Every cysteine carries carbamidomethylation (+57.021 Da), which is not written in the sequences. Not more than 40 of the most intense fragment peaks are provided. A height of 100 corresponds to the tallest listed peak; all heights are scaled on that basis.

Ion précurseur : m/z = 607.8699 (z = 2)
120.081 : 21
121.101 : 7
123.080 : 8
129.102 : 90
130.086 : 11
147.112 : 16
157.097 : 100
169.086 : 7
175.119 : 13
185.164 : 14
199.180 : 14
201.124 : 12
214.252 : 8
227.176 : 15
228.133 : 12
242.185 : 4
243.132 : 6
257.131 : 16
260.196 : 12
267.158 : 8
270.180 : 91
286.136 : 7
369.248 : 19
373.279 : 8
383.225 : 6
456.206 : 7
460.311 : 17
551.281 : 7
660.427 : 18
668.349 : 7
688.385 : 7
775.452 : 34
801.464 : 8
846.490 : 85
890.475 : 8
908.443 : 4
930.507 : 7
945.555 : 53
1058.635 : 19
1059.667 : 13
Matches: {"[Carbamyl]-ILVADSLSLLK": "99%"}
Chemical formula: C55H99N13O17; Matched intensity: 76%; Cleavages seen: 9 of 10; Protein: Vacuolar protein sorting-associated protein 41 homolog (VPS41, P49754); Organism: Homo sapiens; Observed mass: 1213.725 Da
Ions assigned: 157.097 b1, 270.180 b2, 129.102 a1, 846.490 y8, 945.555 y9, 775.452 y7, 1058.635 y10, 369.248 b3, 660.427 y6, 460.311 y4, 147.112 y1, 227.176 int(LL), 199.180 int(LL-28), 260.196 y2, 201.124 int(SL), 130.086 y1-17, 373.279 y3, 286.136 int(VAD), 242.185 a2

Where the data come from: Derived from Homo sapiens. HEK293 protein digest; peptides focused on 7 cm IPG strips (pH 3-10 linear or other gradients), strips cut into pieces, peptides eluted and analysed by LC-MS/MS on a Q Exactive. Experimental condition: run type: fraction series; strain: HEK293; material: cells; dose: 1 mg peptide; fraction: 01. Digestion of the proteins employed trypsin. The peptide ions were fragmented by HCD.